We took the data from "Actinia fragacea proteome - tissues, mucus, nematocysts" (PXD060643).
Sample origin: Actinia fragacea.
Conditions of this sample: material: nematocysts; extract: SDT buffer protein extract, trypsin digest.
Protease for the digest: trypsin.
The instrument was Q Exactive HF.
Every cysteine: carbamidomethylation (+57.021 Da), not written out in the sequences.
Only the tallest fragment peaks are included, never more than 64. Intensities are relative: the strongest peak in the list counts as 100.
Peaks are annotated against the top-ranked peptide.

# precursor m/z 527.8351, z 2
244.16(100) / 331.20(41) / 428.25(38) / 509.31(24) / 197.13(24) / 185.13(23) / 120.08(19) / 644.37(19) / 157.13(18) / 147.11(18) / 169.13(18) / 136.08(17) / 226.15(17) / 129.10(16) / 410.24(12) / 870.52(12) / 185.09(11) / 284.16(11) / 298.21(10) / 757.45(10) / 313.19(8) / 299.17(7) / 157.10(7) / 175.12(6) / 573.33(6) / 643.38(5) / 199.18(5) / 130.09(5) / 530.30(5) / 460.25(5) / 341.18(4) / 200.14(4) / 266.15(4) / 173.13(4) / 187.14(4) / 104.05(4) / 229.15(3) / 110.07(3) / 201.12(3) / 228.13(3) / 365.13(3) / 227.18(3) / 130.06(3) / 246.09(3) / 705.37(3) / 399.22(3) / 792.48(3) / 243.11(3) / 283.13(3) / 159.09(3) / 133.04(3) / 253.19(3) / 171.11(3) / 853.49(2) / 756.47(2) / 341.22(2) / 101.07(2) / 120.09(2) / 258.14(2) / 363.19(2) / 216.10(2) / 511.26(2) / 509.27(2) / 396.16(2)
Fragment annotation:
m/z 101.07: Imm-Q
m/z 129.10: y1-H2O
m/z 130.09: y1-NH3
m/z 147.11: y1
m/z 157.13: a2
m/z 185.13: b2
m/z 200.14: y2-H2O
m/z 201.12: y2-NH3
m/z 298.21: b3
m/z 460.25: y4
m/z 573.33: y5
m/z 644.37: y6
m/z 757.45: y7
Peptide: LALLALNQAK
Certainty: 99%
Calculated monoisotopic mass: 1053.6546 Da
Matched intensity: 23%
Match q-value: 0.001
Protein match: Tetratricopeptide repeat protein 37-like isoform X2 (LOC116289145, A0A6P8H658)
Protein positions: 1488-1497
Neutral mass: 1053.656 Da
Residues whose order the peaks leave open: L1-A2, N7-A9